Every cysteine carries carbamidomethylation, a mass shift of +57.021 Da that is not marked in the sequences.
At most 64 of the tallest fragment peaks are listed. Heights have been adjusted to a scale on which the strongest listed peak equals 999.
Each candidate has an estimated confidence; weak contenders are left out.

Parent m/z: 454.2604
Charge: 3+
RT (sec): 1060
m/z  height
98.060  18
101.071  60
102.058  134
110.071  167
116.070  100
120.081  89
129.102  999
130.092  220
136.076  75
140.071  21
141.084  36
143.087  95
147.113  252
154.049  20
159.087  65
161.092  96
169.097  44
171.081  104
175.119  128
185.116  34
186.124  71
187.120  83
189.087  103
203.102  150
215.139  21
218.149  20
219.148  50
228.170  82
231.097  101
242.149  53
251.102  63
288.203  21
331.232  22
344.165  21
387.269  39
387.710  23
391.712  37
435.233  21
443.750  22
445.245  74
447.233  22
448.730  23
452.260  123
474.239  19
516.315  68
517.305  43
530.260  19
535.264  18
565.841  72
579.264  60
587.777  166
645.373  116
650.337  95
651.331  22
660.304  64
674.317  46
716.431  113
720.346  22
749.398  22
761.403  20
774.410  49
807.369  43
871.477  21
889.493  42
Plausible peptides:
- TELKKEEATAIK, 90%
PTMs: none
Molecular formula: C59H105N15O21
Monoisotopic mass: 1359.7609 Da
Mass error: -1.2 ppm
Cleavages seen: 5 of 11
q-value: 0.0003
From protein: (wild Malaysian banana) hypothetical protein (GSMUA_141010.1, A0A804IXC4)
Measured neutral mass: 1359.759 Da
Ion assignments: y_1-H2O at 129.102, y_1 at 147.113, a_2 at 203.102, b_2 at 231.097, y_10^2+ at 565.841, y_8 at 889.493, y_3 at 331.232, y_8-H2O at 871.477, y_7 at 761.403

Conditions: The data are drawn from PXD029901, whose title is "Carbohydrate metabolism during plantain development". Organism: Musa AAB Group. Recorded for this sample: material: fruit pulp; extract: phenol extraction, ammonium acetate precipitation, tryptic digest. Digestion was done with trypsin. Note that the instrument was Q Exactive.